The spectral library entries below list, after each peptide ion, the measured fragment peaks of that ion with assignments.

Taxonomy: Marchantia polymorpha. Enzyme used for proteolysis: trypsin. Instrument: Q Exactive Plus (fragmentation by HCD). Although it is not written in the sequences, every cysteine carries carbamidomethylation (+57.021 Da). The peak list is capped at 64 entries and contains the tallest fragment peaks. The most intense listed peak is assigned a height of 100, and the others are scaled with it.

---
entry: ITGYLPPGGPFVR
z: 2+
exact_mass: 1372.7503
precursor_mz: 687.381
x: [110.071, 120.081, 129.102, 136.075, 147.113, 159.076, 159.091, 171.149, 173.092, 175.118, 183.148, 187.144, 193.097, 197.128, 199.181, 201.087, 201.123, 204.134, 211.144, 215.138, 221.092, 227.175, 254.149, 272.160, 288.133, 288.203, 294.145, 304.129, 305.183, 322.139, 334.177, 340.258, 365.205, 388.126, 390.204, 407.228, 413.731, 417.213, 435.223, 503.287, 519.287, 520.312, 545.313, 548.305, 572.252, 626.798, 632.350, 682.345, 712.346, 717.402, 718.405, 729.403, 769.384, 802.476, 807.401, 808.440, 809.431, 826.454, 840.419, 841.383, 939.538, 1004.438, 1061.464, 1159.620]
abundance: [4, 11, 7, 16, 5, 3, 2, 2, 3, 7, 3, 6, 3, 2, 4, 3, 3, 3, 2, 10, 3, 8, 8, 5, 2, 2, 2, 2, 3, 25, 3, 8, 8, 3, 2, 21, 41, 3, 21, 2, 3, 6, 2, 3, 2, 7, 2, 2, 2, 5, 7, 14, 2, 3, 4, 3, 3, 100, 2, 5, 11, 2, 6, 10]
annotation: [null, "immonium F", null, "immonium Y", null, "internal-TG", null, null, null, "y1", "internal-LP-CO", "a2", "internal-GY-CO", "b2-H2O", null, null, null, null, "internal-LP", "b2", "internal-GY", null, "b3-H2O", "b3", null, null, null, "internal-TGY-H2O", null, "internal-TGY", "internal-GYL", null, "y7++", null, null, "a4", "y8++", "b4-H2O", "b4", null, null, "a5", null, "b5", null, null, "y6", null, null, null, null, "y7", null, null, null, null, "y8-NH3", "y8", null, null, "y9", null, null, "y11"]
Chance of being right: 0.99

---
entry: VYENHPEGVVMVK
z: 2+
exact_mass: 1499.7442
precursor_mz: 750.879
x: [108.044, 110.071, 129.102, 130.065, 130.086, 136.075, 145.507, 146.932, 147.113, 170.883, 175.119, 189.480, 194.256, 200.138, 210.582, 235.144, 244.165, 246.180, 263.138, 266.253, 292.166, 345.139, 348.917, 372.260, 377.222, 382.134, 451.257, 467.713, 552.238, 555.285, 582.804, 615.284, 619.813, 628.359, 628.860, 643.281, 733.358, 741.379, 741.877, 803.381, 858.476, 866.398, 934.410, 965.457, 1015.603, 1025.462, 1067.094, 1067.922, 1118.644, 1124.528, 1128.529, 1164.573, 1211.847, 1255.564, 1256.593]
abundance: [11, 33, 90, 14, 18, 21, 12, 11, 60, 13, 26, 12, 10, 12, 11, 15, 100, 25, 16, 12, 12, 20, 12, 19, 14, 19, 13, 16, 24, 13, 12, 28, 15, 30, 30, 25, 13, 16, 20, 22, 50, 22, 47, 26, 13, 30, 16, 16, 20, 27, 15, 17, 14, 25, 22]
annotation: [null, "immonium H", "y1-H2O", null, "y1-NH3", "immonium Y", null, null, "y1", null, null, null, null, null, null, "a2", null, "y2", "b2", null, null, null, null, null, "y3", null, null, null, null, "y10++", null, "a5", "y11++", null, null, "b5", null, null, "prec-H2O++", null, "y8", null, null, null, null, "b9", null, null, null, "b10", null, null, null, "b11", null]
Chance of being right: 0.99